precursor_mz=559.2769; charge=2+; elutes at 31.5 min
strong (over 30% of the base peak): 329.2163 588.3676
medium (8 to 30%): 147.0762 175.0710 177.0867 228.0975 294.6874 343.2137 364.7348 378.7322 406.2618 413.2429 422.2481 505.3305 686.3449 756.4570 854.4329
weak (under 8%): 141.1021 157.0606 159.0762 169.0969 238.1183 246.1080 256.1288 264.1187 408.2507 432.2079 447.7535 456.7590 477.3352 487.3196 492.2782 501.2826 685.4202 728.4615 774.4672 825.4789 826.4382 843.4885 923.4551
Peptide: [TMTpro]-TVT[Phospho]PASSA (very high, 99%)
Modified residues: a TMTpro tag on the N-terminus and phosphorylation on T3
Molecular formula: C38[13C]7H78N9[15N]2O19P
Error: +0.3 ppm
Matched intensity: 63%
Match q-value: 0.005
Protein match: Dihydropyrimidinase-related protein 2 (DPYSL2, Q16555)
Residues: 512-519
Organism: Homo sapiens
Annotated peaks:
  588.3676 b3-H3PO4
  177.0867 y2
  505.3305 b2
  406.2618 b1
  175.0710 SS internal
  756.4570 b5-H3PO4
  147.0762 SS-CO internal
  854.4329 b5
  686.3449 b3
  264.1187 y3
  923.4551 b6-H2O
  246.1080 y3-H2O
  256.1288 PAS internal
  826.4382 a5
  159.0762 y2-H2O
  141.1021 PA-CO internal
  685.4202 b4-H3PO4
  238.1183 PAS-H2O internal
  157.0606 SS-H2O internal
  843.4885 b6-H3PO4
  432.2079 y5
  169.0969 PA internal
  487.3196 b2-H2O
  477.3352 a2

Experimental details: The biological material was derived from Homo sapiens. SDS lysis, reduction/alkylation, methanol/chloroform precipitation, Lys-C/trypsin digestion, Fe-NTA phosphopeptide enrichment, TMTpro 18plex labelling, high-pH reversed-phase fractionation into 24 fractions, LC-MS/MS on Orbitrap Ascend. Sample conditions: run type: fraction series; extract: Fe-NTA phosphopeptide enrichment; fraction: 10. Cleavage enzyme: trypsin. Which instrument and fragmentation? Orbitrap Ascend and HCD.